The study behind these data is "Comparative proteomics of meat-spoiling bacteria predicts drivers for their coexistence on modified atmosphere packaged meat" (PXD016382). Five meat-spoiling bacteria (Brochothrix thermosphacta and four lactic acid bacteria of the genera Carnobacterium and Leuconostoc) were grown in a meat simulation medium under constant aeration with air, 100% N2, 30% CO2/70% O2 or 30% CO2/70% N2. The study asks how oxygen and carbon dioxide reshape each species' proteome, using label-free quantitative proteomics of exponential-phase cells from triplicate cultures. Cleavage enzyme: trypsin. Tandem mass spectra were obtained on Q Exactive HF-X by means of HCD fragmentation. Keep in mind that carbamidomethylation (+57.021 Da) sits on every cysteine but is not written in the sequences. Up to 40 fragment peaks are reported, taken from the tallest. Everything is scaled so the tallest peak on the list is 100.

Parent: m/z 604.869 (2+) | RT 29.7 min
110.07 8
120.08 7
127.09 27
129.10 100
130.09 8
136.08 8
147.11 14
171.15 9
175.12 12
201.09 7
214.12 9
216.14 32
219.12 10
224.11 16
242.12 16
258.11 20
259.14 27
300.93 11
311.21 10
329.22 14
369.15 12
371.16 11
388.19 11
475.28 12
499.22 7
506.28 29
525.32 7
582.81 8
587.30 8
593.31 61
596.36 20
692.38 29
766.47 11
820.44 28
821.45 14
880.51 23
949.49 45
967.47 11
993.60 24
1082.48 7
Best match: SKLNGLAHQIK (confident)
Chemical formula: C53H93N17O15
Calculated mass: 1207.7037 Da
Explained intensity: 38%
Cleavages seen: 7 of 10
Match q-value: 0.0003
From protein: ATP synthase subunit delta (atpH, A0A1D2JXZ1)
Residues: 168-178
Residues the ladder does not order: S1-K2, G5-L6, H8-Q9
Explained peaks:
m/z 147.11: y1 +K
m/z 525.32: y4 +HQI
m/z 596.36: y5 +A
m/z 766.47: y7 +GL
m/z 880.51: y8 +N
m/z 993.60: y9 +L
m/z 216.14: b2 +SK
m/z 329.22: b3 +L
m/z 475.28: b9^2
m/z 129.10: y1-H2O
m/z 130.09: y1-NH3
m/z 311.21: b3-H2O
m/z 110.07: imm. H